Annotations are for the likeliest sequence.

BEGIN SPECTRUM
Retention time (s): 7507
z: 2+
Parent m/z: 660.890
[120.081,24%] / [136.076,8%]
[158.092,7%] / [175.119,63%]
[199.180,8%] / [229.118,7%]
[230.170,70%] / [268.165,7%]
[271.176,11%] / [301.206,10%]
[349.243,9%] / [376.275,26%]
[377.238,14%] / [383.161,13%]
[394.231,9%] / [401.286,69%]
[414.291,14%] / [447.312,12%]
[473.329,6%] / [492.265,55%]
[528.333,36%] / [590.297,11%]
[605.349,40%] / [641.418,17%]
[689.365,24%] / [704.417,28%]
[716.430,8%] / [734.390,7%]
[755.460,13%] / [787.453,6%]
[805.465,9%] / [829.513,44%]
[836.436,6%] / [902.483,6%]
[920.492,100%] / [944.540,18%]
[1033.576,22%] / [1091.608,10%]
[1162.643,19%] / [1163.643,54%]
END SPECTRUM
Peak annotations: 175.119: y1 +R; 401.286: y3 +LI; 716.430: y6 +VTD; 829.513: y7 +L; 944.540: y8 +D; 377.238: b1 +(tmt)-F; 492.265: b2 +D; 605.349: b3 +L; 704.417: b4 +V; 805.465: b5 +T; 920.492: b6 +D; 1033.576: b7 +L; 158.092: y1-NH3; 271.176: y2-NH3; 787.453: b5-H2O; 902.483: b6-H2O; 349.243: a1; 229.118: int(DL); 120.081: immonium F; 230.170: whole tag
Possible peptides:
1. (tmt)-FDLVTDLIR: secure, 99%
Molecular formula: C58[13C]4H102N13[15N]O17 | Theoretical neutral mass: 1319.7652 Da | Intensity explained: 66% | Protein's organism: Drosophila melanogaster | Order not shown by the fragments: none

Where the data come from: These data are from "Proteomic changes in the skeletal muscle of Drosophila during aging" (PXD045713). In terms of species, the sample is from Drosophila melanogaster. Sample details: run type: fraction series; strain: w1118; material: thorax (skeletal muscle), male; mixed conditions: age 1 week and 8 weeks; fraction: 7. Digested with trypsin. Acquisition details: instrument Orbitrap Fusion, fragmentation HCD.